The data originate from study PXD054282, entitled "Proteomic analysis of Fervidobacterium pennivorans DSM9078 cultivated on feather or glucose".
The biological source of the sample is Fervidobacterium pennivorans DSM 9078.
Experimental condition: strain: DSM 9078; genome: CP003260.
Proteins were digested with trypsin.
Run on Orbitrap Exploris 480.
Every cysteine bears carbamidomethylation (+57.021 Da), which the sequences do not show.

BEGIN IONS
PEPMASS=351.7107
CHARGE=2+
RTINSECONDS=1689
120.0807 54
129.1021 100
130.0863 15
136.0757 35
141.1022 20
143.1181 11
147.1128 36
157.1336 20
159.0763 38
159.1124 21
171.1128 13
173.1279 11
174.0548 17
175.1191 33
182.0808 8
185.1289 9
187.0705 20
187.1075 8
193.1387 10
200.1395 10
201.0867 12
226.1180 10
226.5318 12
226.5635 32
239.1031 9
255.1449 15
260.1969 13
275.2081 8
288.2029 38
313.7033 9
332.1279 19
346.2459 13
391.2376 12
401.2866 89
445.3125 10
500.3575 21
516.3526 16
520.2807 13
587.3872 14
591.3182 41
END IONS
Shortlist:
1. DAAVAKK, near certain
PTMs: none | Elemental formula: C30H55N9O10 | Precursor mass error: -0.5 ppm | Matched intensity: 30% | Backbone bonds with an ion: 6 of 6 | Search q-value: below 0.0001 | Protein: Cobalamin binding protein (Ferpe_1994, H9UEU9) | Precursor neutral mass: 701.407 Da | Termini: one end was not made by the enzyme
Ions assigned:
147.1128  y1
275.2081  y2
346.2459  y3
445.3125  y4
516.3526  y5
587.3872  y6
187.0705  b2
129.1021  y1-H2O
130.0863  y1-NH3
159.0763  a2